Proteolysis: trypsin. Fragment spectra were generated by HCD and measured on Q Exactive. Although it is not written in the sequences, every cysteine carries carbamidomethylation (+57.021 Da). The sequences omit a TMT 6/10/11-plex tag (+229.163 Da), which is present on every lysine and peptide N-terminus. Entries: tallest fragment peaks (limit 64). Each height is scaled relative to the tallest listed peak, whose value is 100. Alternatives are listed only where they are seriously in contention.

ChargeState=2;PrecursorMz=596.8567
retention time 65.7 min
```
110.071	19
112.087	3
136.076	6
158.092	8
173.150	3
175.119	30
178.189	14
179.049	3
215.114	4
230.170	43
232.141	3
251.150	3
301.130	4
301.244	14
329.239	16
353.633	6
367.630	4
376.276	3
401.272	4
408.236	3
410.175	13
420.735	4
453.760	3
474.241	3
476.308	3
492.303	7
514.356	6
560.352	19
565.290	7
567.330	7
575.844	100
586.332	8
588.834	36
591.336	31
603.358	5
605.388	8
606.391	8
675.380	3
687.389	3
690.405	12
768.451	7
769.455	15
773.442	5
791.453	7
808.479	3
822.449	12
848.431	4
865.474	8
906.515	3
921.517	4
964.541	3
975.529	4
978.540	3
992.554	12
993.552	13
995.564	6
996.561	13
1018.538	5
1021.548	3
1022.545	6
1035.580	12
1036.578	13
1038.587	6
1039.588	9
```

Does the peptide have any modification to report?
No, nothing to report.

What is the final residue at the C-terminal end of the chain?
Arginine (R).

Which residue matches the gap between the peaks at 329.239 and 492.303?
The peaks are 163.064 apart, matching tyrosine (Y) with residue mass 163.063.

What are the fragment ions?
175.119: y1
329.239: b1
492.303: b2
605.388: b3
768.451: b4
158.092: y1-NH3
408.236: y3-NH3
301.244: a1
110.071: imm H
112.087: imm R-NH3
136.076: imm Y
230.170: cleaved tag

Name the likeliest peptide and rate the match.
VYIYHLR
Probability correct: 0.95